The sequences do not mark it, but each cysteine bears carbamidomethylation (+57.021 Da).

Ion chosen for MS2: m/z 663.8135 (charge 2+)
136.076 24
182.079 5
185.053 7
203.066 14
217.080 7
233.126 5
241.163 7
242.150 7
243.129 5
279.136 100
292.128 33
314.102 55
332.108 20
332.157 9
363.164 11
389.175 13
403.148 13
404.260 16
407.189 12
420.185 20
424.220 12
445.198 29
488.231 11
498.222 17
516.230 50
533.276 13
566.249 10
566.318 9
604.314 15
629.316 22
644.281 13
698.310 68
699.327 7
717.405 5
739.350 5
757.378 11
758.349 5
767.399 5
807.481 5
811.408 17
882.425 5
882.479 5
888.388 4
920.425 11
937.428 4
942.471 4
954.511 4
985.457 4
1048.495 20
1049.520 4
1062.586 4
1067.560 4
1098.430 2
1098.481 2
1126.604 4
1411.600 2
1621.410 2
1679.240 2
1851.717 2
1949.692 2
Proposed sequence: DSEIAIGAYQPY
Assignment confidence: high
Modifications: none
Molecular formula: C60H87N13O21
Intensity explained: 72%
Cleavages seen: 9 of 11
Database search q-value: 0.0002
Precursor neutral mass: 1325.612 Da
Explained peaks:
136.076	imm. Y
182.079	y1
185.053	b2-H2O
203.066	b2
217.080	int. SE
242.150	int. AIG
279.136	y2
292.128	int. YQ
314.102	b3-H2O
332.108	b3
363.164	int. AYQ
407.189	y3
420.185	int. GAYQ
445.198	b4
488.231	a5
498.222	b5-H2O
516.230	b5
629.316	b6
698.310	y6
739.350	b8-H2O
757.378	b8
811.408	y7
882.425	y8
920.425	b9
1048.495	b10

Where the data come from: Phosphopeptide analysis by LC-MS/MS on a TripleTOF 5600; identification with Mascot and label-free quantification with Skyline. The sample: organism: Physcomitrella patens. Digestion of the proteins employed trypsin. Mass spectrometer: TripleTOF 5600.